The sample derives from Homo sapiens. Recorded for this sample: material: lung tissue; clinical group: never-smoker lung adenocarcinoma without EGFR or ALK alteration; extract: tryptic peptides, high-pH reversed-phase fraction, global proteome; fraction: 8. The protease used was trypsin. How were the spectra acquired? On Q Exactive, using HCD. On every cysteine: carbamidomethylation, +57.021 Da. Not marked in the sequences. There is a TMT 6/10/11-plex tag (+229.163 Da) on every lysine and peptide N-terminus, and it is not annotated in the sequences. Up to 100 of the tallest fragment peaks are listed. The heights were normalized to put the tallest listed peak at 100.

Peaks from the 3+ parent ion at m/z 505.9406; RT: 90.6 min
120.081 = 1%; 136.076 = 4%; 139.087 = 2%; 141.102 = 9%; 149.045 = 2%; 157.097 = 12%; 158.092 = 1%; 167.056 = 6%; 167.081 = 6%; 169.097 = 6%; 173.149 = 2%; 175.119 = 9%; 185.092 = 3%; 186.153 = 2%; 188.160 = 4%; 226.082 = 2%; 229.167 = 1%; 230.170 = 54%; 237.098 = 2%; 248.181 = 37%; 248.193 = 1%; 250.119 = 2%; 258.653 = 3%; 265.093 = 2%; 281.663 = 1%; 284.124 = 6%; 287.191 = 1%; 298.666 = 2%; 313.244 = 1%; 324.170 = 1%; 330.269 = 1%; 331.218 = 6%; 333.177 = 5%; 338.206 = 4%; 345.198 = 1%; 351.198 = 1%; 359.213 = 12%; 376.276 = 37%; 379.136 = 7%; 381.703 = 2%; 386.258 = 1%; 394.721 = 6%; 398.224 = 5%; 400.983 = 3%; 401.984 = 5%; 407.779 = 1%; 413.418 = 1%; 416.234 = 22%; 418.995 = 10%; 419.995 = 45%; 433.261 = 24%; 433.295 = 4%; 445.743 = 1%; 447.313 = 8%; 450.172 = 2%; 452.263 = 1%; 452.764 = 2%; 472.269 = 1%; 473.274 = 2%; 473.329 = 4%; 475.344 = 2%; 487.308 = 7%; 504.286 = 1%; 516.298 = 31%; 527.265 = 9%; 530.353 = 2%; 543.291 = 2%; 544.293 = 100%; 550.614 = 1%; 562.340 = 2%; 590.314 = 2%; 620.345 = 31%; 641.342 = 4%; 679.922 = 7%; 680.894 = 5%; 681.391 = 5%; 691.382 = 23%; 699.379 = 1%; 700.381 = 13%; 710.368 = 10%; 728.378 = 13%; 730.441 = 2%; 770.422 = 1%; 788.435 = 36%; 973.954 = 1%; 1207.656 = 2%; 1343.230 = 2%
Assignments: y1 +K (376.28), y3 +DE (620.35), y4 +A (691.38), y5 +P (788.44), y5^2+ (394.72), b1 +E (359.21), b2 +G (416.23), b3 +Q (544.29), b4 +P (641.34), b5 +S (728.38), y2-H2O (487.31), y5-H2O (770.42), b2-H2O (398.22), b3-NH3 (527.27), b5-H2O (710.37), a1 (331.22), a3 (516.30), a5 (700.38), internal PA-CO (141.10), internal PS-CO (157.10), internal PS-H2O (167.08), internal PA (169.10), internal PS (185.09), internal PAD (284.12), whole tag (230.17)
Sequence: EGQPSPADEK (firm)
Modifications: only the fixed ones
Theoretical neutral mass: 1514.7982 Da
Mass error: +1.1 ppm
Intensity explained: 63%
Bonds covered: 8 of 9
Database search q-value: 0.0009
Protein: Vacuolar protein sorting-associated protein 4B (VPS4B, O75351)
Protein's organism: Homo sapiens
Order not shown by the fragments: D8-E9